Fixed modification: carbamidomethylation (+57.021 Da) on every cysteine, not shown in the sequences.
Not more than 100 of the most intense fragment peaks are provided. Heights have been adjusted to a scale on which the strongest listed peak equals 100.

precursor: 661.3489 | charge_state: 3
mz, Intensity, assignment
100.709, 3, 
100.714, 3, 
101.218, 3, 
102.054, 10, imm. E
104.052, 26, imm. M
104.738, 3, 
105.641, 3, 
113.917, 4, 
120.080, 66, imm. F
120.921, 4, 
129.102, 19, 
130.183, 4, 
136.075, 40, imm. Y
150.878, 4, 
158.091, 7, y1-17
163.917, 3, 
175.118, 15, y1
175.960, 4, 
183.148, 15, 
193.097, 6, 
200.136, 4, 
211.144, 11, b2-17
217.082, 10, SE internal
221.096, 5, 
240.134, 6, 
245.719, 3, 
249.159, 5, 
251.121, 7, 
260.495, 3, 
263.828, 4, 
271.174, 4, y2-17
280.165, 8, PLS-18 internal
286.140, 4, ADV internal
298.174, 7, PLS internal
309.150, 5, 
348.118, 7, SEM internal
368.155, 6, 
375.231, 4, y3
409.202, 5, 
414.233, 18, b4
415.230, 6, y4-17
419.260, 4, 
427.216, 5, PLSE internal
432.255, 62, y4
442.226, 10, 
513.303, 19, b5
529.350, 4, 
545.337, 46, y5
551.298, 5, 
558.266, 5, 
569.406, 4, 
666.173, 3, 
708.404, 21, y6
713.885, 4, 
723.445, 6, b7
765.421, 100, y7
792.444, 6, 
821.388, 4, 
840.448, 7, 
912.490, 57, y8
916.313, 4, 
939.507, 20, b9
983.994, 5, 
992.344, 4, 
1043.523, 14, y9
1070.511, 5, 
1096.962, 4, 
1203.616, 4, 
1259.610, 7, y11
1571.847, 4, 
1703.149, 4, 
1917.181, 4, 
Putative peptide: VKADVPLSEMFGYIGSLR
Match probability: 0.99
Modifications: none
Chemical formula: C90H144N22O26S
Calculated monoisotopic mass: 1981.0343 Da
Precursor error: -4.7 ppm
Cleavages seen: 11 of 17
Observed mass: 1981.025 Da
Order not fixed by the main ion series: V1-D4, P6-L7, S8-E9, S16-L17

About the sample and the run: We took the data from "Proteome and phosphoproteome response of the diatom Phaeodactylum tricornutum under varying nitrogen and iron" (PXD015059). Sample conditions: organism: Phaeodactylum tricornutum; material: cells. For digestion, trypsin was used. Acquisition was done on LTQ Orbitrap Velos.